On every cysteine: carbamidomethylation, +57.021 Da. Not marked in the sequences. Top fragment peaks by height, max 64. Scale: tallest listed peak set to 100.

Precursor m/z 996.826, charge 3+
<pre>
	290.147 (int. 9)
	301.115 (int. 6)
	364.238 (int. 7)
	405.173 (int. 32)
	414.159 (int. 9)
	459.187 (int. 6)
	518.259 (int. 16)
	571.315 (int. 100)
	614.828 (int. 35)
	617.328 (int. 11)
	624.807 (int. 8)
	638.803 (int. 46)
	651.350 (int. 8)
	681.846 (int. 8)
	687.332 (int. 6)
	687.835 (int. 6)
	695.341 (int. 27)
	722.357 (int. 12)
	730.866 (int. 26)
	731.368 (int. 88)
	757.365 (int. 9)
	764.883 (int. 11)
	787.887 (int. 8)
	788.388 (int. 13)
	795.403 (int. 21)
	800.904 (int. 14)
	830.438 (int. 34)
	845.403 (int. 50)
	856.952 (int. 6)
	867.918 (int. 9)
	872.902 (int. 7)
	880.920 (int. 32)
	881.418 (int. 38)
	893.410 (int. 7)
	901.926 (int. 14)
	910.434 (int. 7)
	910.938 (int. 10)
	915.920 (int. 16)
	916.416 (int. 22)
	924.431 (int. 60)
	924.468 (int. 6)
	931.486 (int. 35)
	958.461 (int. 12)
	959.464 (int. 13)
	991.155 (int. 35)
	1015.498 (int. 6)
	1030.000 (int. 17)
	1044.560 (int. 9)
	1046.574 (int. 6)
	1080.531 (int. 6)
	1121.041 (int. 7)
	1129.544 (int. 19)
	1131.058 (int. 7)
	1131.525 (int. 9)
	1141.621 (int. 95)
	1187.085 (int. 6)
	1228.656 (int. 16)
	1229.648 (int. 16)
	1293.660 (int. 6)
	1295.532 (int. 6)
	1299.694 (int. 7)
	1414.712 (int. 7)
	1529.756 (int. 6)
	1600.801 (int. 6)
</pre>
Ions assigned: y2 +DR at 290.147, y3 +D at 405.173, y4 +I at 518.259, y5 +V at 617.328, y6 +N at 731.368, y7 +V at 830.438, y8 +T at 931.486, y9 +L at 1044.560, y10 +P at 1141.621, y10++ at 571.315, y11 +S at 1228.656, y11++ at 614.828, y12 +A at 1299.694, y13 +D at 1414.712, y14++ +N at 764.883, y16++ +LA at 856.952, b3 +LHL at 364.238, b7 at 795.403, b8 +Y at 958.461, b9 +G at 1015.498, b10 +N at 1129.544, b11++ +F at 638.803, b12++ +L at 695.341, b13++ +A at 730.866, b14++ +N at 787.887, b15++ +D at 845.403, b16++ +A at 880.920, b17++ +S at 924.431, b13-NH3++ at 722.357, b17-NH3++ at 915.920, b21-NH3++ at 1121.041, precursor-NH3+++ at 991.155, int AND at 301.115, b14++ M+1 at 788.388, b16++ M+1 at 881.418, b17-NH3++ M+1 at 916.416, b8 M+1 at 959.464
Best match: LHLQSTDYGNFLANDASPLTVNVIDDR
Chance of being right: 99%
Molecular formula: C130H202N36O45 | Calculated mass: 2987.4625 Da | Backbone bonds with an ion: 20 of 26 | Precursor neutral mass: 2987.456 Da | Order not shown by the fragments: L1-L3, Q4-D7, D26-R27

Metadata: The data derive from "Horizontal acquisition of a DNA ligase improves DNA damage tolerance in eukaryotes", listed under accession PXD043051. The specimen is from Adineta vaga. Sample conditions: material: whole animal soluble protein extract. The protease used was trypsin. Note that the instrument was timsTOF Pro.